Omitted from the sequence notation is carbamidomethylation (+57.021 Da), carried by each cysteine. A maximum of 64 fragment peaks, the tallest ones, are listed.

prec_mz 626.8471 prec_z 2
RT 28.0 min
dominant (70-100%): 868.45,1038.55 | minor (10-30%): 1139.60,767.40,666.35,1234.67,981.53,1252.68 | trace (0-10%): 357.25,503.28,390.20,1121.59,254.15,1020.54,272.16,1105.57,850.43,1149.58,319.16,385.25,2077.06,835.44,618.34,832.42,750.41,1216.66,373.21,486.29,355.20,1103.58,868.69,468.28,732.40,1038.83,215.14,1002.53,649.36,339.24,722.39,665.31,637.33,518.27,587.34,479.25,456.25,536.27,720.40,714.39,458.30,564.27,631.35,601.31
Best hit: LTGITTYLADGK (prob. 99%)
Mods: none; Molecular formula: C56H93N13O19; Error: +6.8 ppm; Share of listed intensity explained: 86%; Measured neutral mass: 1251.680 Da
Interpreted peaks:
319.16	y3
390.20	y4
503.28	y5
666.35	y6
767.40	y7
868.45	y8
981.53	y9
1038.55	y10
1139.60	y11
215.14	b2
272.16	b3
385.25	b4
486.29	b5
587.34	b6
750.41	b7
850.43	y8-H2O
1020.54	y10-H2O
1121.59	y11-H2O
254.15	b3-H2O
468.28	b5-H2O
732.40	b7-H2O
357.25	a4
458.30	a5
1252.68	p
373.21	TGIT internal
479.25	ITTY internal

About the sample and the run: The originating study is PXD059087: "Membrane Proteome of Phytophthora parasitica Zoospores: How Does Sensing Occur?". This sample is of Phytophthora nicotianae origin. Proteolytic enzyme: trypsin. The peptides were measured on timsTOF Pro.